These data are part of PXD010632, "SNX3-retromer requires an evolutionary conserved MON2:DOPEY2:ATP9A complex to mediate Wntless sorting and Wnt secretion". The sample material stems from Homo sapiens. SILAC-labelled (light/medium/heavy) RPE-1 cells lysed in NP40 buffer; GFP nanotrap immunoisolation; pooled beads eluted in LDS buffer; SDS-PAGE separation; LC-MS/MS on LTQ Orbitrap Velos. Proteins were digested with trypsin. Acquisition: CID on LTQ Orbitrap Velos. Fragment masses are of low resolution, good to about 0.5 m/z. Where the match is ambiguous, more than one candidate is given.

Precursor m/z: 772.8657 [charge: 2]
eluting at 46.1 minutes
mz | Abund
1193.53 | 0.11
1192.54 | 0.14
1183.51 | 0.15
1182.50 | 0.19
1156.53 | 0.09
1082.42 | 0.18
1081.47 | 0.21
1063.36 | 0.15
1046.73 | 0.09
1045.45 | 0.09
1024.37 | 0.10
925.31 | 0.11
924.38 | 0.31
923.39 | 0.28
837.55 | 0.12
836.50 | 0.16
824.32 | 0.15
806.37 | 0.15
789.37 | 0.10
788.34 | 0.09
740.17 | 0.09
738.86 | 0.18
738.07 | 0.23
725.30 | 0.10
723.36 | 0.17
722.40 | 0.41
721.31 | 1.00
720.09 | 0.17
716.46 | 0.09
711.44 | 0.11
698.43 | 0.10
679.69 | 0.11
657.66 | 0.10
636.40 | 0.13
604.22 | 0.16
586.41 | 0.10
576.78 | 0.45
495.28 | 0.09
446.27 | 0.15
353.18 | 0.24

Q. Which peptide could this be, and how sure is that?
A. AGSFTGTSDPEAAPAR[Label:13C(6)15N(4)]
Estimated probability: 0.99

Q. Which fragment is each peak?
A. {"353.18": "y3", "495.28": "y5", "604.22": "b7-H2O", "721.31": "y7", "722.40": "y7 M+1", "806.37": "b9-H2O", "824.32": "b9", "836.50": "y8", "923.39": "y9", "1024.37": "y10", "1081.47": "y11", "1082.42": "y11 M+1", "1182.50": "y12", "1183.51": "y12 M+1", "1192.54": "b13", "1193.53": "b13 M+1"}

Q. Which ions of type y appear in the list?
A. y3, y5, y7, y8, y9, y10, y11 and y12.

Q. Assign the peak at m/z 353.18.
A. Ion y3 is the peak at m/z 353.18: the last 3 residues (PAR), charge 1+.

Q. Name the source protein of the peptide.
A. Centrosomal protein of 170 kDa protein B (CEP170B, Q9Y4F5), residues 1177 to 1192.

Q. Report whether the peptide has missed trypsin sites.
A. Count: 0.